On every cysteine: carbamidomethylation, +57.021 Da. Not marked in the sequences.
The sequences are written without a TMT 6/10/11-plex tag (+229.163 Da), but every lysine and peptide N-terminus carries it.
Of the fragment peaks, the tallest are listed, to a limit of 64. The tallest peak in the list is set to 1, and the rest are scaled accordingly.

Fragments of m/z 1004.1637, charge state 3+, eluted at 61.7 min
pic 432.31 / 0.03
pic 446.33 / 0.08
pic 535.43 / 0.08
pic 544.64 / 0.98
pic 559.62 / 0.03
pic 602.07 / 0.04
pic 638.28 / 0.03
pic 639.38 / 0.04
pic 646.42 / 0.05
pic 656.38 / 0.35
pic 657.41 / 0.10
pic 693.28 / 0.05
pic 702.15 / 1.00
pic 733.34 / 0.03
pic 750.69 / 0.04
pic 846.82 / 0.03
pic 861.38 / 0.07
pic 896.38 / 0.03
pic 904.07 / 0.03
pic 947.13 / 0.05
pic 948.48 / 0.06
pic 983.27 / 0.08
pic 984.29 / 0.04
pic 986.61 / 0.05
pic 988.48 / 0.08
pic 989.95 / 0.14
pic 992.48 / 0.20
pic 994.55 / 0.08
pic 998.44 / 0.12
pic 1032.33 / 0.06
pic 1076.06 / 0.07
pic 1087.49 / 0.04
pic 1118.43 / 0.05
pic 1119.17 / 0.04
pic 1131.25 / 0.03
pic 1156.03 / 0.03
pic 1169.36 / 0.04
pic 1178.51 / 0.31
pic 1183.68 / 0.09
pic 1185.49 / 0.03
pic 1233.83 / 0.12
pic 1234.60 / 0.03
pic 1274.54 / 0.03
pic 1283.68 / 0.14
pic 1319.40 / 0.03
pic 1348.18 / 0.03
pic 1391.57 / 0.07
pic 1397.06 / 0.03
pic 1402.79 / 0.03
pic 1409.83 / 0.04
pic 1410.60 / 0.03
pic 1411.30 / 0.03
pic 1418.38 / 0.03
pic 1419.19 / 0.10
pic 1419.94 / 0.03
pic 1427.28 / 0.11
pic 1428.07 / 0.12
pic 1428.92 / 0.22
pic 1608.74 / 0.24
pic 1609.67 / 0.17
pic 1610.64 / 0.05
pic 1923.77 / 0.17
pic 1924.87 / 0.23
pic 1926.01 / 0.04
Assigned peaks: y6+ 656.38, y10+ 1087.49, y10++ 544.64, y11++ +D 602.07, y13+ +SL 1402.79, y13++ 702.15, y18++ 947.13, y20++ +GL 1032.33, y24++ 1233.83, b2+ +SE 446.33, b4+ +VT 646.42, b5+ +S 733.34, b6+ +Q 861.38, b7+ +S 948.48, b9+ +GL 1118.43, b14+ 1608.74, b17+ +SLD 1923.77, b21++ 1178.51, y6-H2O+ 638.28, y6-NH3+ 639.38, y11-NH3+ 1185.49, y19-H2O++ 994.55, b8-NH3+ 988.48, b26-H2O++ 1409.83, prec-H2O+++ 998.44, y6+ iso1 657.41, b14+ iso1 1609.67, b17+ iso1 1924.87
ID: SEVTSQSGLSNSSDSLDSSTRPPSVTR [99%]
Modifications: only the fixed ones
Chemical formula: C118[13C]4H205N36[15N]O51
Error: +0.1 ppm
Share of listed intensity explained: 68%
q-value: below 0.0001
Organism: Mus musculus
Measured neutral mass: 3009.469 Da

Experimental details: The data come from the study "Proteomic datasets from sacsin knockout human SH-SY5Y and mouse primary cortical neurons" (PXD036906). Material from Mus musculus was analysed. Protease for the digest: trypsin. Precursors were fragmented using CID. Low-resolution MS/MS; allow 0.5 m/z on fragment masses.